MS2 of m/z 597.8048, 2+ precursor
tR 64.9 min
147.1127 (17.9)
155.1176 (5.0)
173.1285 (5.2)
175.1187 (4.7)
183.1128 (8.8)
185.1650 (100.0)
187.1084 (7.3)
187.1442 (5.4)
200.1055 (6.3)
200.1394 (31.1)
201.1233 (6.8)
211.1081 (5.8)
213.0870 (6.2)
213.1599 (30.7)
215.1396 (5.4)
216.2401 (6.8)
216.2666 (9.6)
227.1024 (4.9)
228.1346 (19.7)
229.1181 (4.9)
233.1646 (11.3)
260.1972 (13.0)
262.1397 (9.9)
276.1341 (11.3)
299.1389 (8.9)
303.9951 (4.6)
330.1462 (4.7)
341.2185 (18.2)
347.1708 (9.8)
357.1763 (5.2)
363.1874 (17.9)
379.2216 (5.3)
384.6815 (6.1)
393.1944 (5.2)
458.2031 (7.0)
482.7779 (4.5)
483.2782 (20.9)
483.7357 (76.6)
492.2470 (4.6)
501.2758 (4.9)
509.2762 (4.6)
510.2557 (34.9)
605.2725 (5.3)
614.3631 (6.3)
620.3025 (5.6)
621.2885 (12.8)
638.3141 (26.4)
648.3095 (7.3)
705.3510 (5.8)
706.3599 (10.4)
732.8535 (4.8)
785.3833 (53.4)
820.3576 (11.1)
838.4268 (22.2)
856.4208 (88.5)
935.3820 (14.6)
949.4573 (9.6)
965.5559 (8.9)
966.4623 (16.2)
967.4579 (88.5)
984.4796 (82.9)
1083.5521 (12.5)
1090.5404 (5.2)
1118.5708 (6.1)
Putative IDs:
  NLESIENTFK: secure
Modified residues: none
Chemical formula: C52H83N13O19
Precursor mass error: +1.9 ppm
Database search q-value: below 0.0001
Taxon: Bos taurus
Peak assignments:
y(1) 147.1127
a(2) 200.1394
b(2)-NH3 211.1081
b(2) 228.1346
b(3) 357.1763
y(4)-NH3 492.2470
y(4) 509.2762
y(5)-H2O 620.3025
y(5)-NH3 621.2885
y(5) 638.3141
y(7) 838.4268
y(8)-H2O 949.4573

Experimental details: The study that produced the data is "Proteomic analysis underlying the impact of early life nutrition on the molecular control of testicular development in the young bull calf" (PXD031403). The sample was prepared from Bos taurus. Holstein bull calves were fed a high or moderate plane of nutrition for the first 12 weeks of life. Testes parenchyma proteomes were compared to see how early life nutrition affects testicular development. Recorded for this sample: material: testes parenchyma. Digested with trypsin. Acquisition: HCD on Q Exactive.